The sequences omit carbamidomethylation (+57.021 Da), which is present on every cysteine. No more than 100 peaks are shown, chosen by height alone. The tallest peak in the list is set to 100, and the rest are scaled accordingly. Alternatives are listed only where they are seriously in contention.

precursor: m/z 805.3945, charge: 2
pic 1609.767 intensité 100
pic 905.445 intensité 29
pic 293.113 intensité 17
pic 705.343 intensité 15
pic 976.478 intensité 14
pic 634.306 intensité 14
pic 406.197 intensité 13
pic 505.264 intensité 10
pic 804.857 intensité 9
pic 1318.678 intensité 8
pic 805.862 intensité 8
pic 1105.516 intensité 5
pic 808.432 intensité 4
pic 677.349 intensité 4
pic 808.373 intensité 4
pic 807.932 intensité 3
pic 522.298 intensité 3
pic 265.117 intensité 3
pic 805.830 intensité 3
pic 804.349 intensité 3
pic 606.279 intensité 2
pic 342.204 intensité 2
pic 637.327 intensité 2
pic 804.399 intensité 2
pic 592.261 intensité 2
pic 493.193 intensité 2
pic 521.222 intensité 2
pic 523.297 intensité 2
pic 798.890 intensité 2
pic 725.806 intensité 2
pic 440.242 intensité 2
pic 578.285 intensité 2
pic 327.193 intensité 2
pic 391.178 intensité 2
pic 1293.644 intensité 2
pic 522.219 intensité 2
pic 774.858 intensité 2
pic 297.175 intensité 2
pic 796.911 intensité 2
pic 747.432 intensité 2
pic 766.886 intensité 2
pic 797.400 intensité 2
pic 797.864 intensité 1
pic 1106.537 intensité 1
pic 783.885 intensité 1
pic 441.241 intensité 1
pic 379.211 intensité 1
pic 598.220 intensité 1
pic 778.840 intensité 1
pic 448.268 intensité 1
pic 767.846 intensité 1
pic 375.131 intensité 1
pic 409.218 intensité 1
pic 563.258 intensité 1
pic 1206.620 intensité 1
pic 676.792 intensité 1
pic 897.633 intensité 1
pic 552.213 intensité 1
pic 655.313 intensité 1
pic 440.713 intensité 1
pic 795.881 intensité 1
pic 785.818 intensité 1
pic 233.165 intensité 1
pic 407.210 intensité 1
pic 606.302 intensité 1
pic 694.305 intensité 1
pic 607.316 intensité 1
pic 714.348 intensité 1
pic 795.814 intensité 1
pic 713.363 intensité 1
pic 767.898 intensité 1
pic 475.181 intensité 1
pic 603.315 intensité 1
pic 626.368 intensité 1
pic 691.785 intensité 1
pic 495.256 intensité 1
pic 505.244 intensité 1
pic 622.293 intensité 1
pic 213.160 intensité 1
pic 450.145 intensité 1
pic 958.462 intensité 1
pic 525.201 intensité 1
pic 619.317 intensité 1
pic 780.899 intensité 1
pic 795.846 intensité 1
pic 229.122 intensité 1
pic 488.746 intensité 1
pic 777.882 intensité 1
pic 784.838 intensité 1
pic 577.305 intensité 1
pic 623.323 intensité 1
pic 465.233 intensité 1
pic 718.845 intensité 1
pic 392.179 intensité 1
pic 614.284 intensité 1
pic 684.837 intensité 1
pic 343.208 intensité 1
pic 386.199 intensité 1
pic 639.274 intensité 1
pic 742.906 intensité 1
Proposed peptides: {"YEIVEAPNGDAYIR": 0.99}
Modified residues: none; Mass error: -2.4 ppm; Bond coverage: 7 of 13; Source protein: Chaperone protein DnaK (dnaK, B2UKV6); Location: 89-102; Stretches of unproven order: Y1-E2, P7-G9, A11-R14
Peak annotations:
  522.298 y4+
  637.327 y5+
  905.445 y8+
  976.478 y9+
  488.746 y9++
  1105.516 y10+
  293.113 b2+
  406.197 b3+
  505.264 b4+
  634.306 b5+
  705.343 b6+
  619.317 y5-H2O+
  958.462 y9-H2O+
  265.117 a2+
  677.349 a6+
  342.204 EIV internal
  343.208 EIV internal M+1
  523.297 y4+ M+1

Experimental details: Source species: Akkermansia muciniphila ATCC BAA-835. Conditions of this sample: strain: ATCC BAA-835; treatment: monoculture; medium: BHI base medium; material: cell pellet; time: 24 h. Cleaved with trypsin. Acquisition was done on timsTOF Pro.